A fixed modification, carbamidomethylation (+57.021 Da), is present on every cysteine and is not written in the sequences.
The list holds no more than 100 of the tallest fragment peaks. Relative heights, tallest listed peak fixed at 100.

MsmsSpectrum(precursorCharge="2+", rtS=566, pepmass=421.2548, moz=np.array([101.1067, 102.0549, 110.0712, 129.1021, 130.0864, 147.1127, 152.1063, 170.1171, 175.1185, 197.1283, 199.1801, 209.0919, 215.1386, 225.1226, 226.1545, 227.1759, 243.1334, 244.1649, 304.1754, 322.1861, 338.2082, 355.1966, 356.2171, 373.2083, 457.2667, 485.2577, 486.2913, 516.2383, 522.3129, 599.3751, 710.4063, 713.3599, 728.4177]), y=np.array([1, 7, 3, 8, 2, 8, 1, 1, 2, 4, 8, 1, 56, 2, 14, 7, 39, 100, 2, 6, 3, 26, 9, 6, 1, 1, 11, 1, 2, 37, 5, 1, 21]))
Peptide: LELLEPK
Confidence: almost certain
Formula: C39H68N8O12 | Calculated mass: 840.4957 Da | Precursor mass error: -0.7 ppm | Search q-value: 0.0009 | Neutral mass: 840.495 Da | Residues the ladder does not order: none
Fragment ions:
244.16 y(2)
215.14 a(2)
243.13 b(2)
599.38 y(5)
355.20 y(3)-H2O
728.42 y(6)
226.15 y(2)-H2O
486.29 y(4)
356.22 b(3)
199.18 LL-CO internal
129.10 y(1)-H2O
147.11 y(1)
102.05 imm(E)
227.18 LL internal
373.21 y(3)
710.41 y(6)-H2O
338.21 b(3)-H2O
130.09 y(1)-NH3
225.12 b(2)-H2O
485.26 ELLE internal
101.11 imm(K)

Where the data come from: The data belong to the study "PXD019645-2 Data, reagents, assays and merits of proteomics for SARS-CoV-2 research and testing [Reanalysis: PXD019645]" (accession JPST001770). Cleavage enzyme: trypsin. Instrument used: Orbitrap Fusion Lumos.